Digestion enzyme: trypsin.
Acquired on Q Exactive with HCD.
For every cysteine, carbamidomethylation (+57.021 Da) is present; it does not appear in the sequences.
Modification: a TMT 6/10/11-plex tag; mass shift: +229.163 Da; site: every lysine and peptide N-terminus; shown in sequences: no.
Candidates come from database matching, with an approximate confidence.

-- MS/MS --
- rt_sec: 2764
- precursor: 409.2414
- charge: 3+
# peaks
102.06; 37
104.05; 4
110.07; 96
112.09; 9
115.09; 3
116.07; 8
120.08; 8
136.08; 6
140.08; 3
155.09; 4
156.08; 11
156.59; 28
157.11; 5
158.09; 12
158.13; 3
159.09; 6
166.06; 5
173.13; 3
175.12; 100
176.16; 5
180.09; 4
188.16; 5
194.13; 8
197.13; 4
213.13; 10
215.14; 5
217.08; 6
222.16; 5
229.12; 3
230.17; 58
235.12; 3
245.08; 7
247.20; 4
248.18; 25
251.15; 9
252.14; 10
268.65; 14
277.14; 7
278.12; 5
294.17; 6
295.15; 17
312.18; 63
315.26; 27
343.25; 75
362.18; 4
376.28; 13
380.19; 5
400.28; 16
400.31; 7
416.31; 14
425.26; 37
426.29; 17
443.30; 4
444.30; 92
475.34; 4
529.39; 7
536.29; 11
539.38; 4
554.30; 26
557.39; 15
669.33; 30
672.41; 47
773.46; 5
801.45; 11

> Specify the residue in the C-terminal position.
R = arginine.

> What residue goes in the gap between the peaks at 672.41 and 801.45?
The distance between the peaks is 129.04, which fits the residue mass of glutamate (E), 129.04.

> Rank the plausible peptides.
LTLDELHR
Est. probability: 99%

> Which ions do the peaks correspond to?
102.06 [immonium E], 110.07 [immonium H], 112.09 [immonium R-NH3], 156.59 [y2^2+], 157.11 [y1-H2O], 158.09 [y1-NH3], 175.12 [y1], 197.13 [internal TL-H2O], 213.13 [y3^2+], 215.14 [internal TL], 217.08 [internal DE-CO], 229.12 [internal LD], 230.17 [cleaved tag], 245.08 [internal DE], 251.15 [internal LH], 268.65 [y4-H2O^2+], 294.17 [y2-H2O], 295.15 [y2-NH3], 312.18 [y2], 315.26 [a1], 343.25 [b1], 362.18 [internal ELH-H2O], 380.19 [internal ELH], 416.31 [a2], 425.26 [y3], 426.29 [b2-H2O], 444.30 [b2], 529.39 [a3], 536.29 [y4-H2O], 539.38 [b3-H2O], 554.30 [y4], 557.39 [b3], 669.33 [y5], 672.41 [b4], 773.46 [a5], 801.45 [b5]